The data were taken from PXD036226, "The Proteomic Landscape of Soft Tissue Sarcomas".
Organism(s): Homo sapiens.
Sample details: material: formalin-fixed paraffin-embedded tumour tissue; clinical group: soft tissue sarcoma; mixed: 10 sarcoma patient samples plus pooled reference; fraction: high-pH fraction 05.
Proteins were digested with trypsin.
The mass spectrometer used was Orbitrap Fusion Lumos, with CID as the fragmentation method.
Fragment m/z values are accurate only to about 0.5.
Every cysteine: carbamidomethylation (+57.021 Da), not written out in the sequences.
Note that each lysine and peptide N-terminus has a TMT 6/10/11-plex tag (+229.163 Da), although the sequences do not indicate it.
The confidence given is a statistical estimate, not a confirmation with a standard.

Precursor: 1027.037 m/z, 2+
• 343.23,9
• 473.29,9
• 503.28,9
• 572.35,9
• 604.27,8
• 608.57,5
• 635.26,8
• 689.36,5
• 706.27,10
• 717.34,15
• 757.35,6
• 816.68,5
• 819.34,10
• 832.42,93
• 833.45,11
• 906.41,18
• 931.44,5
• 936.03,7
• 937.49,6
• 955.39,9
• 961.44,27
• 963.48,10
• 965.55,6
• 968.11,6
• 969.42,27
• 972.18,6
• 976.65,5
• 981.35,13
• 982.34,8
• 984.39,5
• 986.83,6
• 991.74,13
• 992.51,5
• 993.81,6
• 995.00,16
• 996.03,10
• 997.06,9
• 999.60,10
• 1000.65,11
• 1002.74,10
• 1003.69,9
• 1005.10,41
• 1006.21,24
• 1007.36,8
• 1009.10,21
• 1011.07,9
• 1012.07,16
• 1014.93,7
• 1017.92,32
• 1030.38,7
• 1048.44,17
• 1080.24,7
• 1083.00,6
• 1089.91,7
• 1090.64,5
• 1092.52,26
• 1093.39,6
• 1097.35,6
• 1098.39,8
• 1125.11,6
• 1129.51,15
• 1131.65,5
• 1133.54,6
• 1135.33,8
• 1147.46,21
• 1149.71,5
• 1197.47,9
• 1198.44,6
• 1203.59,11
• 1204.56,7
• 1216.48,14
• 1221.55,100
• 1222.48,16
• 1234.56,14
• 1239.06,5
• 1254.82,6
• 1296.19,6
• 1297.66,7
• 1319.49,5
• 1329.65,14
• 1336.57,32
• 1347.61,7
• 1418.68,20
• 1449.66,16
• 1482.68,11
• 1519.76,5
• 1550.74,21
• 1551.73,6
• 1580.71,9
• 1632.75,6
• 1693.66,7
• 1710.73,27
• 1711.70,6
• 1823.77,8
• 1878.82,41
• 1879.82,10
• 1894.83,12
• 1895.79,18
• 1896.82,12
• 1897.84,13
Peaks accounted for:
343.23	b1
503.28	b2
604.27	b3
635.26	y5
706.27	y6
717.34	b4
819.34	y7
832.42	b5
833.45	b5 13C
906.41	y8
961.44	b6
1017.92	precursor-H2O^2
1030.38	b7-H2O
1048.44	b7
1092.52	y10
1093.39	y10 13C
1129.51	b8-H2O
1147.46	b8
1203.59	y11-H2O
1216.48	b9-H2O
1221.55	y11
1222.48	y11 13C
1234.56	b9
1319.49	y12-NH3
1329.65	b10-H2O
1336.57	y12
1347.61	b10
1418.68	b11
1449.66	y13
1519.76	b12
1550.74	y14
1551.73	y14 13C
1632.75	b13-H2O
1693.66	y15-NH3
1710.73	y15
1711.70	y15 13C
1878.82	b15
1879.82	b15 13C
Top hit: LCTLDESVSLATMIDR (prob. 0.99)
Modifications: only the fixed ones; Chemical formula: C83[13C]4H150N21[15N]O30S2; Share of listed intensity explained: 55%; Backbone bonds with an ion: 13 of 15; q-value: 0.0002; Source protein: NIF3-like protein 1 (NIF3L1, Q9GZT8); Protein positions: 253-268; Organism: Homo sapiens; Observed mass: 2052.059 Da; Residues whose order the peaks leave open: M13-D15